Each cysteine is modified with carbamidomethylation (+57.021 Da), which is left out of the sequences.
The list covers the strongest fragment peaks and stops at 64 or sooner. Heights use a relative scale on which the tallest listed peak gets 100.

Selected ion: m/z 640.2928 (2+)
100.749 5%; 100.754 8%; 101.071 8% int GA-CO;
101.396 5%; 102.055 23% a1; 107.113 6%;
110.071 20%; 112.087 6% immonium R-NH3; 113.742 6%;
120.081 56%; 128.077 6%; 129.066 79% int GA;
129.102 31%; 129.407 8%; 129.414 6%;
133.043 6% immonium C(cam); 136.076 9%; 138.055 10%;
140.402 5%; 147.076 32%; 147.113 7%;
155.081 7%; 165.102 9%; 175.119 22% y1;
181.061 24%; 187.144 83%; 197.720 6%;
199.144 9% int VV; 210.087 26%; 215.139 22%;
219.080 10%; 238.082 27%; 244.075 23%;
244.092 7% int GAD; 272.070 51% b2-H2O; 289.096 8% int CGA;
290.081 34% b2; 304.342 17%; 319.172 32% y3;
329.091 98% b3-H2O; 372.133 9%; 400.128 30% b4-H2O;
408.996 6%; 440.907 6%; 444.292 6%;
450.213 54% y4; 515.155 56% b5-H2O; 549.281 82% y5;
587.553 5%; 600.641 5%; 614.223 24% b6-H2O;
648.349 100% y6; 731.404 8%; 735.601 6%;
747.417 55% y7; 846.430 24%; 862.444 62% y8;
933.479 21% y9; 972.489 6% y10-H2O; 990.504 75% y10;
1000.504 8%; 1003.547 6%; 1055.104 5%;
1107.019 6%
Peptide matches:
  ECGADVVVMGSR (secure)
Mods: only the fixed ones
Mass error: +1.1 ppm
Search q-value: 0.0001

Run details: Protein cleavage by trypsin. Spectra were acquired on Q Exactive.